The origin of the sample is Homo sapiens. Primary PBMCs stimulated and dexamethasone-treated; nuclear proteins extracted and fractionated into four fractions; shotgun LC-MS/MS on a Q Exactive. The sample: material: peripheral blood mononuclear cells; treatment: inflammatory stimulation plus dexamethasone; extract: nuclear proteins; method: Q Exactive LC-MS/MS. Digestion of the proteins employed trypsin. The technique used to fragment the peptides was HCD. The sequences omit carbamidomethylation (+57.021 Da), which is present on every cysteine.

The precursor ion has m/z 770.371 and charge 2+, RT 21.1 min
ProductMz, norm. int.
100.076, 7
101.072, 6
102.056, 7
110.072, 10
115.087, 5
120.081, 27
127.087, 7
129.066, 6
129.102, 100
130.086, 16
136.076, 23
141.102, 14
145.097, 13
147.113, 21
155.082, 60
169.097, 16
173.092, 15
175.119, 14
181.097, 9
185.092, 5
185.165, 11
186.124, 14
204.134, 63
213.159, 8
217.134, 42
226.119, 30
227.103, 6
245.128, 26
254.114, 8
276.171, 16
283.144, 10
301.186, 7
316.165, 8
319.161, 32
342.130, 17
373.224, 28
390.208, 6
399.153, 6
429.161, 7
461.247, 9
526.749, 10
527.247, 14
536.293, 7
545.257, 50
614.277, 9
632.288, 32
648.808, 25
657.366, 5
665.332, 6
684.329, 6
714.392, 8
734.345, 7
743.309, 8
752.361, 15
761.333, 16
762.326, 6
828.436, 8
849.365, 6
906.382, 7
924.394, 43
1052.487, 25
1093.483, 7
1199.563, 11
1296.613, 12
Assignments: y1 +K = 147.113, y2 +G = 204.134, y3 +N(+0.98) = 319.161, y5 +PE = 545.257, y6 +S = 632.288, y7 +E = 761.333, y8 +Y = 924.394, y9 +K = 1052.487, y9++ = 526.749, y10 +F = 1199.563, y11 +P = 1296.613, y11++ = 648.808, y12++ +A = 684.329, b2 +AT = 173.092, b7++ = 390.208, y1-H2O = 129.102, y1-NH3 = 130.086, y2-H2O = 186.124, y5-H2O = 527.247, y6-H2O = 614.277, y8-H2O = 906.382, b2-H2O = 155.082, b3-H2O = 226.119, a2 = 145.097, internal AP-CO = 141.102, internal AP = 169.097, internal SP = 185.092, internal PF-CO = 217.134, internal PE = 227.103, internal PF = 245.128, internal FK = 276.171, internal APF = 316.165, internal PEN(+0.98) = 342.130, internal PFK = 373.224, internal PEN(+0.98)G = 399.153, internal SPEN(+0.98) = 429.161, internal PFKYE = 665.332, internal PFKYES = 752.361, Imm-E = 102.056, Imm-F = 120.081, Imm-Y = 136.076
Match: ATAPFKYESPEN(+0.98)GK
Match confidence: 0.99
Runners-up: none
PTMs: deamidation on N12
Elemental formula: C69H102N16O24
Calculated mass: 1538.7253 Da
Bond coverage: 11 of 13
Source protein: Myeloid cell nuclear differentiation antigen (MNDA, P41218)
Residues: 219-232
Observed mass: 1538.727 Da
Order not fixed by the main ion series: A1-T2, P10-E11